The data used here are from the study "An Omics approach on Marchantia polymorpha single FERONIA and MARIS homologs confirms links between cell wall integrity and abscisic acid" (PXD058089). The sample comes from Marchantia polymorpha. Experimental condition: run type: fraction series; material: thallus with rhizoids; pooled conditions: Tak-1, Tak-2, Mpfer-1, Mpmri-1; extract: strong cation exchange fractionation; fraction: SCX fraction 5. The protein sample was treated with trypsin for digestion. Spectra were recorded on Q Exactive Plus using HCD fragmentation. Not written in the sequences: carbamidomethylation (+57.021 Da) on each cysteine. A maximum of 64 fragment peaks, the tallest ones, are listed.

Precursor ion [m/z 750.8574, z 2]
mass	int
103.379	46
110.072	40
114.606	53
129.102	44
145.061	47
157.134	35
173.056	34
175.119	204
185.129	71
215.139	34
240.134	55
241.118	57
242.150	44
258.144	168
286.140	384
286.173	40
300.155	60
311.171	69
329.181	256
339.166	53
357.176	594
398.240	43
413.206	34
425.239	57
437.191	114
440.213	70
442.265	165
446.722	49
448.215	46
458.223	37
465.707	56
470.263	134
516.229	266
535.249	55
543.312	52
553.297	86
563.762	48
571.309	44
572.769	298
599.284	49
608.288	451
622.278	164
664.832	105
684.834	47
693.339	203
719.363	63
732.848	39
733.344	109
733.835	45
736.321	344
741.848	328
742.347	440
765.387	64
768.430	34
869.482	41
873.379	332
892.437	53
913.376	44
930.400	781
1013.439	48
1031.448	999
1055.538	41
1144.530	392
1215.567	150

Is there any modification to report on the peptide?
Yes. To be listed: deamidation on N1.

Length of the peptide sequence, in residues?
15 amino acid residues.

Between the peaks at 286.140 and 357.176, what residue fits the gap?
The gap amounts to 71.036; the matching residue is alanine (A) at residue mass 71.037.

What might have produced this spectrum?
N[+0.9840]GLALTGHNSSSGER, secure, 99%

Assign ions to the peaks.
y1 at 175.12; y4 at 448.22; y5 at 535.25; y6 at 622.28; y7 at 736.32; y8 at 873.38; y8++ at 437.19; y9 at 930.40; y9++ at 465.71; y10 at 1031.45; y10++ at 516.23; y11 at 1144.53; y11++ at 572.77; y12 at 1215.57; y12++ at 608.29; y13++ at 664.83; y14++ at 693.34; b2 at 173.06; b3 at 286.14; b4 at 357.18; b5 at 470.26; b6 at 571.31; b8 at 765.39; b9++ at 440.21; b13++ at 599.28; y9-NH3 at 913.38; y10-H2O at 1013.44; y11-H2O++ at 563.76; y14-NH3++ at 684.83; b4-H2O at 339.17; b6-H2O at 553.30; a2 at 145.06; a3 at 258.14; a4 at 329.18; a5 at 442.27; a6 at 543.31; prec-H2O++ at 741.85; prec-NH3++ at 742.35; LA-CO internal at 157.13; LA internal at 185.13; LT internal at 215.14; GLA internal at 242.15; imm. H at 110.07

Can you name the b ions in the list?
b2, b3, b4, b5, b6, b8, b9 and b13.